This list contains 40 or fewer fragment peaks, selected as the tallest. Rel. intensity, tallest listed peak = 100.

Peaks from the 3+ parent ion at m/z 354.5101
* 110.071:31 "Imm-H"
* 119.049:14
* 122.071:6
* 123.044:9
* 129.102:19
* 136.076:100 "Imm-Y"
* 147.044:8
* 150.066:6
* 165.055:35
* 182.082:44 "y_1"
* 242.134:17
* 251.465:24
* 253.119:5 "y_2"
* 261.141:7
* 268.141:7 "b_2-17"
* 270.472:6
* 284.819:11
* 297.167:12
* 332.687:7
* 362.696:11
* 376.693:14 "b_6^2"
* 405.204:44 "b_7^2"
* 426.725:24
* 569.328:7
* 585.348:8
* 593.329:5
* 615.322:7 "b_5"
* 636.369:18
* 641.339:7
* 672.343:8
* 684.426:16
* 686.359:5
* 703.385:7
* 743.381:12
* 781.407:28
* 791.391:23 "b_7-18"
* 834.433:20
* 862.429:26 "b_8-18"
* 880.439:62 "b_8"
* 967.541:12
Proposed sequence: RQKSDHGAY
Est. probability: 99%
Also possible: nothing close
Modified residues: none | Chemical formula: C44H68N16O15 | Matched intensity: 50% | Cleavages seen: 4 of 8 | Protein's organism: Homo sapiens | Neutral mass: 1060.508 Da | Stretches of unproven order: R1-D5

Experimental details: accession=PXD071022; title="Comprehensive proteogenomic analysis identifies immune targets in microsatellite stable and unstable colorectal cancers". Sample organism: Homo sapiens. Recorded for this sample: material: primary tumor tissue (colon); clinical group: colorectal adenocarcinoma; extract: HLA class I peptides (W6/32 immunoprecipitation). The spectra come from peptides that were not subjected to protease digestion. Instrument = Orbitrap Ascend.